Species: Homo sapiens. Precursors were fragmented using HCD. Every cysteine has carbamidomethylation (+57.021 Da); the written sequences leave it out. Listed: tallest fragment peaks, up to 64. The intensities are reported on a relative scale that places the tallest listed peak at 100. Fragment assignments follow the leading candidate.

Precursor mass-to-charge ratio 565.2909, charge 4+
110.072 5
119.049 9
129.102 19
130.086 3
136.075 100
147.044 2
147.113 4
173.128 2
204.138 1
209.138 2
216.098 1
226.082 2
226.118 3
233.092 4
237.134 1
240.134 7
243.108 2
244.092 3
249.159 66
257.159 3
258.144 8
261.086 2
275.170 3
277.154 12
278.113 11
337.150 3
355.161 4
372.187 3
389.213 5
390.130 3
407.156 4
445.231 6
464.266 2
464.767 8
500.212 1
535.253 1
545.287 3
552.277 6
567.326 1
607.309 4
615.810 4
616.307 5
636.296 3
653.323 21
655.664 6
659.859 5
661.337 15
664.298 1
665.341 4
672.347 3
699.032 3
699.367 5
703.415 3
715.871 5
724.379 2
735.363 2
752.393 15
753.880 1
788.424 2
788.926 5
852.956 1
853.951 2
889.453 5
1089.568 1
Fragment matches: 147.113: y1 +K, 275.170: y2 +Q, 389.213: y3 +N, 552.277: y4 +Y, 653.323: y5 +T, 752.393: y6 +V, 889.453: y7 +H, 445.231: y7^2, 1089.568: y9 +SL, 545.287: y9^2, 659.859: y11^2 +TK, 724.379: y12^2 +E, 788.424: y13^2 +K, 852.956: y14^2 +E, 661.337: y16^3 +YN, 699.032: y17^3 +L, 277.154: b2 +YL, 753.880: b12^2, 129.102: y1-H2O, 130.086: y1-NH3, 257.159: y2-H2O, 258.144: y2-NH3, 372.187: y3-NH3, 535.253: y4-NH3, 636.296: y5-NH3, 735.363: y6-NH3, 715.871: y12-NH3^2, 249.159: a2, 209.138: int. HV-CO, 216.098: int. NE-CO, 226.082: int. NE-H2O, 237.134: int. HV, 243.108: int. NQ, 244.092: int. NE, 278.113: int. YN, 407.156: int. YNE, 110.072: H immonium, 136.075: Y immonium, 699.367: y17^3+i
Best match: YLYNEKETKSLHVTYNQK
Match confidence: 0.99
Error: -1.5 ppm
Protein match: Polyprenol dehydrogenase (DHRSX, Q8N5I4)
Protein's organism: Homo sapiens